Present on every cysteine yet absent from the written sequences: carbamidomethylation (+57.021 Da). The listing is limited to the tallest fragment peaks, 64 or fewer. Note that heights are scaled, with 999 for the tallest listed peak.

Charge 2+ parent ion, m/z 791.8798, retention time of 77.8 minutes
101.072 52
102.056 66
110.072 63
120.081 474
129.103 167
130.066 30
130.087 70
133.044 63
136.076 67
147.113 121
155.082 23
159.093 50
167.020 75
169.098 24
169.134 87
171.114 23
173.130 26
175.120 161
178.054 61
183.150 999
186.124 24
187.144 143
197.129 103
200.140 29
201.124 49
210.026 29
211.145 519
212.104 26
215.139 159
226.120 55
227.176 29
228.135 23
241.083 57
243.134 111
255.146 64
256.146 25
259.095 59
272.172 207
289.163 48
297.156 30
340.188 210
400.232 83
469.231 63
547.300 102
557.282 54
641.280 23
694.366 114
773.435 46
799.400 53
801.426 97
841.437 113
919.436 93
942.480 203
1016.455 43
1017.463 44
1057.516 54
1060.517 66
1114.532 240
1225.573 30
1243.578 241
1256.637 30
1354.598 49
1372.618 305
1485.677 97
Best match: PLEEGDTFFFQPR
Match confidence: 99%
Elemental formula: C74H103N17O22; Calculated monoisotopic mass: 1581.7464 Da; Mass error: -0.8 ppm; Matched intensity: 69%; Cleavages seen: 11 of 12; Protein match: Splicing factor 3B subunit 3 (SF3B3, Q15393); Position in protein: 378-390; Measured neutral mass: 1581.745 Da; Stretches of unproven order: P1-L2
Matched peaks: [(175.120, "y1"), (272.172, "y2"), (400.232, "y3"), (547.300, "y4"), (694.366, "y5"), (841.437, "y6"), (942.480, "y7"), (1057.516, "y8"), (1114.532, "y9"), (1243.578, "y10"), (1372.618, "y11"), (211.145, "b2"), (340.188, "b3"), (469.231, "b4"), (641.280, "b6"), (255.146, "y2-NH3"), (1225.573, "y10-H2O"), (1354.598, "y11-H2O"), (183.150, "a2"), (215.139, "internal LE-CO"), (226.120, "internal QP"), (241.083, "internal EE-H2O"), (243.134, "internal LE"), (259.095, "internal EE"), (101.072, "imm. Q"), (102.056, "imm. E"), (120.081, "imm. F")]

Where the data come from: The sample comes from Homo sapiens. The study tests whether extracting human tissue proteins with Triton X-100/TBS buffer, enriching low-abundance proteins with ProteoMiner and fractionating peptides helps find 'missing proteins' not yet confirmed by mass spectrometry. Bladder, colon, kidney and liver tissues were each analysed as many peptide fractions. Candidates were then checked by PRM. The fragments were produced by HCD.